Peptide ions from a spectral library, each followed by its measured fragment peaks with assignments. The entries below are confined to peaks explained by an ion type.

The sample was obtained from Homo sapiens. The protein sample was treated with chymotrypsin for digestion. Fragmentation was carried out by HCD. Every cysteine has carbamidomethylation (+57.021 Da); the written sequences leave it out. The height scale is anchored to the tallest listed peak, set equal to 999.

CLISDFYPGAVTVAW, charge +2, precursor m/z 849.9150
[155.081, 127] = int(PG), [159.092, 194] = imm W,
[173.128, 194] = int(IS-CO), [183.113, 164] = int(IS-H2O),
[201.123, 289] = int(IS), [205.097, 938] = y1,
[226.118, 376] = int(PGA), [246.127, 682] = a2,
[254.150, 111] = int(AVT-H2O), [272.160, 128] = int(AVT),
[274.122, 829] = b2, [276.134, 999] = y2,
[325.187, 429] = int(PGAV), [387.206, 428] = b3,
[426.235, 216] = int(PGAVT), [525.303, 127] = int(PGAVTV),
[736.333, 350] = b6, [800.430, 252] = y8,
[871.401, 172] = a7, [881.385, 179] = b7-H2O,
[899.396, 846] = b7, [1053.470, 201] = b9,
[1124.508, 359] = b10, [1306.609, 153] = b12-H2O
How sure: confident, 99%

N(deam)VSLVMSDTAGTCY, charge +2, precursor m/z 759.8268
[133.043, 334] = imm C(cam), [136.076, 217] = imm Y,
[182.081, 236] = y1, [187.108, 449] = a2,
[201.123, 175] = int(SL), [215.102, 410] = b2,
[230.113, 132] = int(TAG), [262.085, 188] = int(TC),
[282.181, 118] = int(VSL-H2O), [284.124, 630] = b3-H2O,
[300.192, 126] = int(VSL), [301.097, 191] = int(GTC-H2O),
[302.134, 332] = b3, [319.107, 91] = int(GTC),
[324.101, 267] = y2-H2O, [342.112, 999] = y2,
[397.208, 784] = b4-H2O, [415.219, 492] = b4,
[443.160, 105] = y3, [482.170, 316] = y4-H2O,
[496.277, 94] = b5-H2O, [500.180, 110] = y4,
[514.287, 372] = b5, [856.313, 99] = y8-H2O,
[987.354, 117] = y9-H2O
How sure: confident, 98%